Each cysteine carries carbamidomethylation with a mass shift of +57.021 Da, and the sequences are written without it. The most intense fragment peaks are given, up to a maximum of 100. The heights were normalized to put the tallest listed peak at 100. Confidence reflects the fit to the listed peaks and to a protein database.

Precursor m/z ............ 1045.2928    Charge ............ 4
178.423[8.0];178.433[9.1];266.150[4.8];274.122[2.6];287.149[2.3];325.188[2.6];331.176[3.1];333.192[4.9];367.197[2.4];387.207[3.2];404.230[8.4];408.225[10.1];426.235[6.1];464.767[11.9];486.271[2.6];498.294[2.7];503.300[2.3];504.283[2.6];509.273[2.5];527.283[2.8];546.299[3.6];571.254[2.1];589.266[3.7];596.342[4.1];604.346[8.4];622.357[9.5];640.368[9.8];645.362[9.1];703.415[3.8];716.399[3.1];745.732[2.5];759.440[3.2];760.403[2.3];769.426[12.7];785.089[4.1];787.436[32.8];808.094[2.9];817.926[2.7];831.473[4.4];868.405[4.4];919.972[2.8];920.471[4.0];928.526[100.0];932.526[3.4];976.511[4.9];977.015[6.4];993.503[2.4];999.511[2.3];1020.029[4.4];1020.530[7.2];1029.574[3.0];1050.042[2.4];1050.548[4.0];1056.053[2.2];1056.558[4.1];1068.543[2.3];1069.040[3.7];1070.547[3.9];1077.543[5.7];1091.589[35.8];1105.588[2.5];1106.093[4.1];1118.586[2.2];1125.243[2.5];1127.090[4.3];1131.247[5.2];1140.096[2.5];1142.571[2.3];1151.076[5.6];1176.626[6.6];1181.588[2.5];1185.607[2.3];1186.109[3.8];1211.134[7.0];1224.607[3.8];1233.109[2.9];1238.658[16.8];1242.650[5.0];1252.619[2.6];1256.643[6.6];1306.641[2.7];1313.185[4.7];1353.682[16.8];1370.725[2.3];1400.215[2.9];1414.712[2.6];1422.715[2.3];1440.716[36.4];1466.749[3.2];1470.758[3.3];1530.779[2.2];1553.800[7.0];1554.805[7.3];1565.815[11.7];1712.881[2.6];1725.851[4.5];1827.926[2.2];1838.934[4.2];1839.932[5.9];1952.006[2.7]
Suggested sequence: AAPSVTLFPPSSEELQANKATLVCLISDFYPGAVTVAWK (99%)
Modified residues: only the fixed ones; Chemical formula: C192H297N45O57S; Precursor error: -0.6 ppm; Explained intensity: 67%; Bond coverage: 21 of 38; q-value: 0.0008; Observed mass: 4177.142 Da
Peak labels:
333.192 y2+
404.230 y3+
503.300 y4+
604.346 y5+
703.415 y6+
831.473 y8+
928.526 y9+
464.767 y9++
1091.589 y10+
546.299 y10++
1238.658 y11+
1353.682 y12+
1440.716 y13+
1553.800 y14+
1131.247 y31+++
426.235 b5+
527.283 b6+
640.368 b7+
787.436 b8+
1020.029 b20++
1070.547 b21++
1127.090 b22++
1176.626 b23++
1256.643 b24++
1313.185 b25++
1470.758 b28++
387.207 y3-NH3+
486.271 y4-NH3+
1422.715 y13-H2O+
408.225 b5-H2O+
509.273 b6-H2O+
622.357 b7-H2O+
769.426 b8-H2O+
1118.586 b22-NH3++
759.440 a8+
274.122 int(CL)
325.188 int(PGAV)
498.294 int(PSVTL)
645.362 int(PSVTLF)
1020.530 b20++ iso1
1554.805 y14+ iso1

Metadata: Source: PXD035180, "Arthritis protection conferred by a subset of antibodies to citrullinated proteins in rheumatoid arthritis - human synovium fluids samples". The sample was sourced from Homo sapiens. Protein digestion was performed with trypsin. Fragmentation was carried out by HCD, with Orbitrap Fusion Lumos as the instrument.